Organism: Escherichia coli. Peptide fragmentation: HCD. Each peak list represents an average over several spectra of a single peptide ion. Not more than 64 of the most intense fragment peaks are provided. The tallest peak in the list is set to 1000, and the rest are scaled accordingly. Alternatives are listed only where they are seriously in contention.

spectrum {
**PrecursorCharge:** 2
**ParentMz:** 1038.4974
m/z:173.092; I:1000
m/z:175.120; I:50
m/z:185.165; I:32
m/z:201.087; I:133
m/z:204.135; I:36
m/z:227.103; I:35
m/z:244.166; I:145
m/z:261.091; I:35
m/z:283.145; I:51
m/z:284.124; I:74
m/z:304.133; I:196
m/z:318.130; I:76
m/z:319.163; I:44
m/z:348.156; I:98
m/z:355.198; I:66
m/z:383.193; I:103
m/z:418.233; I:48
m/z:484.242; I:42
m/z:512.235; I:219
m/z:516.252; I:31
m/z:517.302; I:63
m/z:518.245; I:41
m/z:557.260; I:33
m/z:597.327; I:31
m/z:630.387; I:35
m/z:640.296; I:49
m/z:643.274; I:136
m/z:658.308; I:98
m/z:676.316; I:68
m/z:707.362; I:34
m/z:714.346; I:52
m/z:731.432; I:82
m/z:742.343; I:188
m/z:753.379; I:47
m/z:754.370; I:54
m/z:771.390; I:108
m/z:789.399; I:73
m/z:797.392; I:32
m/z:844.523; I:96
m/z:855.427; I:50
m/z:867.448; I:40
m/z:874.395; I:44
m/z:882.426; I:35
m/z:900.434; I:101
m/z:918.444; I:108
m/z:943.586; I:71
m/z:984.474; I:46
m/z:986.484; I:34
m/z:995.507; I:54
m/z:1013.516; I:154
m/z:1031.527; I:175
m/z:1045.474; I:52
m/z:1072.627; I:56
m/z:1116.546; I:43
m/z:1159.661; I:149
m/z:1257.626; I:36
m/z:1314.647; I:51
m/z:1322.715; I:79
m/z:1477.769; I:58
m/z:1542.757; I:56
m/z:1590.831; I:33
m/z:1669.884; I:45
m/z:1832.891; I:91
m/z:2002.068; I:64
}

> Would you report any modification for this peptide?
No modification to report.

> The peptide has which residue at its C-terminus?
Glycine, i.e. G.

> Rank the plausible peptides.
TTDVTGTIELPEGVEMVMPG (99%)

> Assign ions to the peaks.
y2 = 173.092, internal PE = 227.103, internal EM = 261.091, internal PEG = 284.124, y3 = 304.133, b3 = 318.130, internal PEGV = 383.193, internal PEGVE = 512.235, b5 = 518.245, b6-H2O = 557.260, internal PEGVEM = 643.274, b7-H2O = 658.308, b7 = 676.316, b8-H2O = 771.390, b8 = 789.399, b9-H2O = 900.434, b9 = 918.444, b10-H2O = 1013.516, b10 = 1031.527, y10 = 1045.474, b12 = 1257.626, b13 = 1314.647, b15 = 1542.757

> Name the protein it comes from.
Elongation factor Tu 2 (tufB, P0CE48), residues 335 to 354; it is shared, with other genes numbering 1.